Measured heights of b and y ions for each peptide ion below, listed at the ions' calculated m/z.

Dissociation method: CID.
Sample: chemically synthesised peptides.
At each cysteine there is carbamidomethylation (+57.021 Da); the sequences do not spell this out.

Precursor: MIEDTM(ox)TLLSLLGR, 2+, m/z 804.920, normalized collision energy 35
232.140 95 y2
245.132 63 b2
345.224 252 y3
374.174 95 b3
458.309 284 y4
489.201 63 b4
545.341 999 y5
560.823 42 y10^2
590.249 105 b5
618.337 32 y11^2
658.425 652 y6
682.858 200 y12^2
737.284 95 b6
739.400 105 y13^2
771.509 189 y7
838.332 74 b7
872.556 305 y8
951.416 231 b8
1019.592 221 y9
1064.500 358 b9
1120.639 158 y10
1151.532 116 b10
1235.666 284 y11
1264.616 95 b11
1364.709 284 y12
1377.700 210 b12
1434.722 42 b13

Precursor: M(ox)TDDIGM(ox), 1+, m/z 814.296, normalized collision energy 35
249.090 20 b2
336.159 40 y3
364.117 30 b3
451.186 40 y4
479.144 360 b4
566.213 90 y5
592.228 999 b5
649.250 340 b6
667.260 20 y6

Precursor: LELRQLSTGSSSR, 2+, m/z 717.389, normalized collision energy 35
243.134 20 b2
493.237 30 y5
512.319 40 b4
594.284 30 y6
596.326 999 y11^2
640.378 10 b5
660.847 10 y12^2
681.316 110 y7
753.462 30 b6
794.400 60 y8
840.494 20 b7
922.459 100 y9
941.541 20 b8
1085.595 20 b10
1259.659 20 b12

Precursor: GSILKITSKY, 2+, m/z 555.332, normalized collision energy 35
182.081 165 y1
258.145 472 b3
310.176 187 y2
357.231 11 b7^2
370.221 44 y6^2
371.229 439 b4
397.208 296 y3
426.763 307 y7^2
464.795 340 b9^2
483.305 417 y8^2
498.256 494 y4
499.324 165 b5
526.821 373 y9^2
611.340 758 y5
612.408 648 b6
713.456 615 b7
739.435 999 y6
800.488 505 b8
852.519 626 y7
928.583 417 b9
965.603 44 y8